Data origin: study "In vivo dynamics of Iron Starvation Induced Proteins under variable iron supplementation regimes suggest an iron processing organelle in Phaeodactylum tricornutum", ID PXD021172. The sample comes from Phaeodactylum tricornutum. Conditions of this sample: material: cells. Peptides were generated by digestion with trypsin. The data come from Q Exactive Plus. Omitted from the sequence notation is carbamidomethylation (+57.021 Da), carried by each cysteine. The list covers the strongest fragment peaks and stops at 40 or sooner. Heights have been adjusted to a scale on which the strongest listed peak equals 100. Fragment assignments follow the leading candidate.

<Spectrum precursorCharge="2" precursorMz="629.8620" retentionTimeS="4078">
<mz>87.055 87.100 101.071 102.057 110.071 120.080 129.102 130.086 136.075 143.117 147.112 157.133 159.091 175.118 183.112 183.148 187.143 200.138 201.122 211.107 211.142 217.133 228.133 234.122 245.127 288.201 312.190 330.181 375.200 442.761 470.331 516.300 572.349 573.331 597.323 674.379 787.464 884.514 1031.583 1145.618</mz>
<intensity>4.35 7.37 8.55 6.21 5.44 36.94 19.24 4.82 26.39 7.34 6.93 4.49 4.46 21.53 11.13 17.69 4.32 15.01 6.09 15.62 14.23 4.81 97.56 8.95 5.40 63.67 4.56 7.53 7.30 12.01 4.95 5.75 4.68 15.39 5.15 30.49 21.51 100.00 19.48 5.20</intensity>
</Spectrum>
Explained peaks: y(1)+ +R 175.118, y(2)+ +L 288.201, y(5)+ +GLD 573.331, y(6)+ +T 674.379, y(7)+ +L 787.464, y(8)+ +P 884.514, y(8)++ 442.761, y(9)+ +F 1031.583, y(10)+ +N 1145.618, b(2)+ +IN 228.133, b(3)+ +F 375.200, b(2)-NH3+ 211.107, a(2)+ 200.138, internal PL-CO 183.148, internal PL 211.142, internal FP-CO 217.133, internal FP 245.127, internal PLT 312.190, internal PLTGLD 597.323, immonium N 87.055, immonium F 120.080
Possible identities: {"INFPLTGLDLR": "confident"}
Mods: none
Molecular formula: C58H95N15O16
Explained intensity: 77%
Bonds covered: 8 of 10
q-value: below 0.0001
Protein match: USP domain-containing protein (PTTT1_LOCUS30963, A0A8J9S9B5)
Position in protein: 74-84
Residues the ladder does not order: G7-D9